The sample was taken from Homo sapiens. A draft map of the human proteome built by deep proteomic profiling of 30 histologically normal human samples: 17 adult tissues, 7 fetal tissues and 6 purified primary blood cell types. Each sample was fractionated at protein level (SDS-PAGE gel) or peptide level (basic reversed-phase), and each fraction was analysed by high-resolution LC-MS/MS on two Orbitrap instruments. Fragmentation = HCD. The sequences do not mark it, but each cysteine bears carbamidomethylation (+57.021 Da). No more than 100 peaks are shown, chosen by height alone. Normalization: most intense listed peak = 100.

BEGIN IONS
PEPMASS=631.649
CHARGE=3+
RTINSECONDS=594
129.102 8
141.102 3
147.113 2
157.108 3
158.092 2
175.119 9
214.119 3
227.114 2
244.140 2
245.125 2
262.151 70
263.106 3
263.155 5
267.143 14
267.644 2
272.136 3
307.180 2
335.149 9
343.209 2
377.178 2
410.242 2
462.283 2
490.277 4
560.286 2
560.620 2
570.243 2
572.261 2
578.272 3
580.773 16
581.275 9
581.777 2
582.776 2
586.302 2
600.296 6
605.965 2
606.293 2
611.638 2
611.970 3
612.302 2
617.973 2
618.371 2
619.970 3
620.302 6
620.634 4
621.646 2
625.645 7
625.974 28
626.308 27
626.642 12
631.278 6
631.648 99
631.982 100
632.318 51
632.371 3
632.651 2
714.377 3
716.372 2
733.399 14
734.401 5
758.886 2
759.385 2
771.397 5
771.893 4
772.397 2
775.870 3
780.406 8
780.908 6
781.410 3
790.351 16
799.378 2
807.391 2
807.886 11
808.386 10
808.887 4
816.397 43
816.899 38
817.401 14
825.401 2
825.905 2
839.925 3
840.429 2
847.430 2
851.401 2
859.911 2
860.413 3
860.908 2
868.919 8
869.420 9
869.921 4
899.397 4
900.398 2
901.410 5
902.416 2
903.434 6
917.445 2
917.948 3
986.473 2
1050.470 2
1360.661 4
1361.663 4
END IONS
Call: RSVFKDNQGNVDRDSR - 99%
Mods: none; Molecular formula: C76H125N29O28; Protein match: Dedicator of cytokinesis protein 10 (DOCK10, Q96BY6); Organism: Homo sapiens; Precursor neutral mass: 1891.925 Da; Residues whose order the peaks leave open: N7-D12
Explained peaks: 175.119 = y1; 262.151 = y2; 377.178 = y3; 267.143 = y4^2; 580.773 = y10^2; 775.870 = y13^2; 825.401 = y14^2; 868.919 = y15^2; 244.140 = b2; 343.209 = b3; 490.277 = b4; 618.371 = b5; 733.399 = b6; 1360.661 = b12; 758.886 = b13^2; 816.397 = b14^2; 859.911 = b15^2; 157.108 = y1-18; 158.092 = y1-17; 245.125 = y2-17; 901.410 = y8-17; 572.261 = y10-17^2; 860.413 = y15-17^2; 227.114 = b2-17; 716.372 = b6-17; 807.391 = b14-18^2; 807.886 = b14-17^2; 851.401 = b15-17^2; 462.283 = a4; 625.645 = p-18^3; 625.974 = p-17^3; 631.648 = p^3; 214.119 = internal NV; 272.136 = internal DR; 263.155 = y2 M+1; 267.644 = y4^2 M+1; 581.275 = y10^2 M+1; 581.777 = y10^2 M+2; 626.308 = p-17^3 M+1; 626.642 = p-17^3 M+2; 631.982 = p^3 M+1; 632.318 = p^3 M+2; 632.651 = p^3 M+3; 734.401 = b6 M+1; 759.385 = b13^2 M+1; 808.386 = b14-17^2 M+1; 808.887 = b14-17^2 M+2; 816.899 = b14^2 M+1; 817.401 = b14^2 M+2; 825.905 = y14^2 M+1; 860.908 = y15-17^2 M+1; 869.420 = y15^2 M+1; 869.921 = y15^2 M+2; 902.416 = y8-17 M+1; 1361.663 = b12 M+1